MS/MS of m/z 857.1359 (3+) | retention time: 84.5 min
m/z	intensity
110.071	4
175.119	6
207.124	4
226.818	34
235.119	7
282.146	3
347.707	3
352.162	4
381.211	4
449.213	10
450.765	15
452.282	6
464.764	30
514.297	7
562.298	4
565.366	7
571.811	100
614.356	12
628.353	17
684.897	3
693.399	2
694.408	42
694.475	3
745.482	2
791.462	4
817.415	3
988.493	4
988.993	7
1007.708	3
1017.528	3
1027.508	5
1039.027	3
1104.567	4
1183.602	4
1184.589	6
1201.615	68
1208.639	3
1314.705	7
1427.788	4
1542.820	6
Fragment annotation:
175.119,y1
817.415,y7
1017.528,y9
1104.567,y10
1201.615,y11
1314.705,y12
1427.788,y13
1542.820,y14
452.282,b1
565.366,b2
694.408,b3
791.462,b4
464.764,b5(2+)
514.297,b6(2+)
571.811,b7(2+)
628.353,b8(2+)
684.897,b9(2+)
1183.602,y11-18
1184.589,y11-17
207.124,int(PH-28)
235.119,int(PH)
352.162,int(HVD)
449.213,int(PHVD)
562.298,int(PHVDL)
110.071,imm. H
Ranking:
  (tmtpro)-FIEPHVDLIPSSLNNSVLDR, probability 99%
Modifications: a TMTpro tag on the N-terminus | Precursor error: -0.5 ppm | Matched intensity: 78% | Bond coverage: 13 of 19 | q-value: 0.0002 | Protein match: Chromosome partitioning protein parA (parA, Q6MND2) | Location: 135-154 | Measured neutral mass: 2568.386 Da | Order taken from the database: S12-L13, N14-D19

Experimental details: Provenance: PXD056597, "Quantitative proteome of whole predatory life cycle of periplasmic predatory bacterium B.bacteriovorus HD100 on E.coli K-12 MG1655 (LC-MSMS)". Organism of origin: Bdellovibrio bacteriovorus HD100. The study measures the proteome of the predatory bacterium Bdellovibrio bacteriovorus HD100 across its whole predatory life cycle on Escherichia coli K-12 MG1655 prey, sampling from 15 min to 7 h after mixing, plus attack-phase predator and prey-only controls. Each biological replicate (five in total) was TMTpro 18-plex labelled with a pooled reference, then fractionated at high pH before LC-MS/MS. Sample conditions: strain: HD100 and K-12 MG1655; material: cell pellet; genotype: wild type; medium: Ca/HEPES buffer. The protein sample was treated with trypsin for digestion. The mass spectrometer was Orbitrap Fusion Lumos.